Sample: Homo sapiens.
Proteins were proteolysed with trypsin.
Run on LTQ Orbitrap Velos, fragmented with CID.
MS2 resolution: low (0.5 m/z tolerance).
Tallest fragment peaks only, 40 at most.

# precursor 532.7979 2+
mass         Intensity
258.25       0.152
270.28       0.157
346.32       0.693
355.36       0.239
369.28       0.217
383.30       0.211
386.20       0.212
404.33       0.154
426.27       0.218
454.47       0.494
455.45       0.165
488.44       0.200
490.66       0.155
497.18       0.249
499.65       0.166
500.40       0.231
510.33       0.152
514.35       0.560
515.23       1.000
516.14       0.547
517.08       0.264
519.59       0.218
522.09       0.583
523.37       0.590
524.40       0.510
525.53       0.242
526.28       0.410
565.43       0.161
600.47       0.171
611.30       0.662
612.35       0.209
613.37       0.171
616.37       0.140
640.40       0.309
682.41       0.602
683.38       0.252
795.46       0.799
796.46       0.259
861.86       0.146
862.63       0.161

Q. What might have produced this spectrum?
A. VGIIAWHPTA, 0.99

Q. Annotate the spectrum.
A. 270.28 b3, 355.36 a4, 383.30 b4, 454.47 b5, 455.45 b5 isotope, 488.44 b9^2, 523.37 precursor-H2O^2, 611.30 y5, 612.35 y5 isotope, 640.40 b6, 682.41 y6, 683.38 y6 isotope, 795.46 y7, 796.46 y7 isotope

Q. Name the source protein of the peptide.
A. Coronin-1B (CORO1B, Q9BR76), residues 135 to 144.

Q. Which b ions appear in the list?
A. b3, b4, b5, b6 and b9.